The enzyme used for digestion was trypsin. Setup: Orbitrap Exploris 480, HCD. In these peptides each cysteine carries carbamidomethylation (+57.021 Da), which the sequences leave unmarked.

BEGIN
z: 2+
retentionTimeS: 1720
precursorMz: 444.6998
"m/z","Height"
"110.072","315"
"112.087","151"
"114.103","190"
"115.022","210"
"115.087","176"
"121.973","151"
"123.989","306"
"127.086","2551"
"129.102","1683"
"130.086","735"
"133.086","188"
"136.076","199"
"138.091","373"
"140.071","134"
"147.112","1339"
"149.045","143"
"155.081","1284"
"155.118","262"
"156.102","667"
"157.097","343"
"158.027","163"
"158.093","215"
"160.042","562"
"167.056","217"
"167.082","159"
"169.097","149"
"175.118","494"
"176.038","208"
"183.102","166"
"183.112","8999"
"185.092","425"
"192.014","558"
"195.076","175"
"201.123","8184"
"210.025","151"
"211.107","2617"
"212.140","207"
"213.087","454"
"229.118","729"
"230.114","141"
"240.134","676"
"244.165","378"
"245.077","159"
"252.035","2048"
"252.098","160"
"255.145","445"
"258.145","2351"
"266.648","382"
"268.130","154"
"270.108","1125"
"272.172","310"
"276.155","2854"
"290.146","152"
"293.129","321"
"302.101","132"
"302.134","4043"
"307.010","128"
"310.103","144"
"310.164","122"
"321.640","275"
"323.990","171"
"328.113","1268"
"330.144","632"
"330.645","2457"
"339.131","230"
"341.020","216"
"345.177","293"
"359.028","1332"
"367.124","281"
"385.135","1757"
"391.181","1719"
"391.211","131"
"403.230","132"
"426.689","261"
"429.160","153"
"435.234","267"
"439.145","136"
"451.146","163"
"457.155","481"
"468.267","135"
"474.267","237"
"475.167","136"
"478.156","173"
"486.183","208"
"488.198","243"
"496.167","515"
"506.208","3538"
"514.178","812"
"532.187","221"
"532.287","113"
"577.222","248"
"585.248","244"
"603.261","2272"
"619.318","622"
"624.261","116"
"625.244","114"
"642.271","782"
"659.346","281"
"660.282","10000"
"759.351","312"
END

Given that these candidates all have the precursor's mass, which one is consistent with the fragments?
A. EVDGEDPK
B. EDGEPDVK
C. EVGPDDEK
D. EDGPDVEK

Candidate C: EVGPDDEK.

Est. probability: 99%
Identified fragments:
127.086 → int GP-CO
129.102 → y1-H2O
130.086 → y1-NH3
147.112 → y1
155.081 → int GP
157.097 → int VG
185.092 → int PD-CO
201.123 → a2
211.107 → b2-H2O
213.087 → int PD
229.118 → b2
245.077 → int DE
258.145 → a3
268.130 → b3-H2O
270.108 → int GPD
276.155 → y2
293.129 → y5-H2O²⁺
302.134 → y5²⁺
321.640 → y6-H2O²⁺
328.113 → int PDD
330.645 → y6²⁺
385.135 → int GPDD
391.181 → y3
457.155 → int PDDE
488.198 → y4-H2O
506.208 → y4
585.248 → y5-H2O
603.261 → y5
642.271 → y6-H2O
660.282 → y6
759.351 → y7